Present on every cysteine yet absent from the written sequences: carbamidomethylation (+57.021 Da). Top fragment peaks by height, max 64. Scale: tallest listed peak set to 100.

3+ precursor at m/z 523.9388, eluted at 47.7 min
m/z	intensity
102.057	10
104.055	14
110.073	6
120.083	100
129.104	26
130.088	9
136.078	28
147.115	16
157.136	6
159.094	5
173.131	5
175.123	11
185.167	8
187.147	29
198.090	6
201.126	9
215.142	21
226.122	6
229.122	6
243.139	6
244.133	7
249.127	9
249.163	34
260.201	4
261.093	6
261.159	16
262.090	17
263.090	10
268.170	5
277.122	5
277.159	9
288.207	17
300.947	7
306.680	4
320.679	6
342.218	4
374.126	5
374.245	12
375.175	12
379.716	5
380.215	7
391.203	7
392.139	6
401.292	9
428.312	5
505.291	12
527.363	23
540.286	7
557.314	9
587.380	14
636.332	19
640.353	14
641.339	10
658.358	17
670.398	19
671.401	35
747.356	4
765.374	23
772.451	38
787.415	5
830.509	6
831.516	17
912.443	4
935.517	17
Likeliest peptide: KNVTNTFEMMLNK
Est. probability: 99%
Modifications: none
Chemical formula: C67H112N18O21S2
From protein: Glutamate 5-kinase (proB, A0A1D2KX62)
Precursor neutral mass: 1568.795 Da
Residues the ladder does not order: K1-V3, T4-N5
Peak identities:
102.057	10	imm(E)
104.055	14	imm(M)
110.073	6	?
120.083	100	imm(F)
129.104	26	y1-H2O
130.088	9	y1-NH3
136.078	28	?
147.115	16	y1
157.136	6	?
159.094	5	?
173.131	5	?
175.123	11	?
185.167	8	?
187.147	29	?
198.090	6	?
201.126	9	?
215.142	21	?
226.122	6	b2-NH3
229.122	6	?
243.139	6	?
244.133	7	y2-NH3
249.127	9	?
249.163	34	?
260.201	4	?
261.093	6	?
261.159	16	y2
262.090	17	?
263.090	10	?
268.170	5	?
277.122	5	?
277.159	9	?
288.207	17	?
300.947	7	?
306.680	4	?
320.679	6	b6-H2O 2+
342.218	4	b3
374.126	5	internal-EMM-H2O
374.245	12	y3
375.175	12	?
379.716	5	?
380.215	7	?
391.203	7	?
392.139	6	internal-EMM
401.292	9	?
428.312	5	?
505.291	12	y4
527.363	23	?
540.286	7	b5-NH3
557.314	9	b5
587.380	14	?
636.332	19	y5
640.353	14	b6-H2O
641.339	10	b6-NH3
658.358	17	b6
670.398	19	?
671.401	35	?
747.356	4	y6-H2O
765.374	23	y6
772.451	38	?
787.415	5	b7-H2O
830.509	6	?
831.516	17	?
912.443	4	y7
935.517	17	?

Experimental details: Sample details: material: bacterial cells; medium: meat simulation medium; time: exponential growth phase. Enzyme: trypsin. Mass spectrometer Q Exactive HF-X, fragmentation HCD.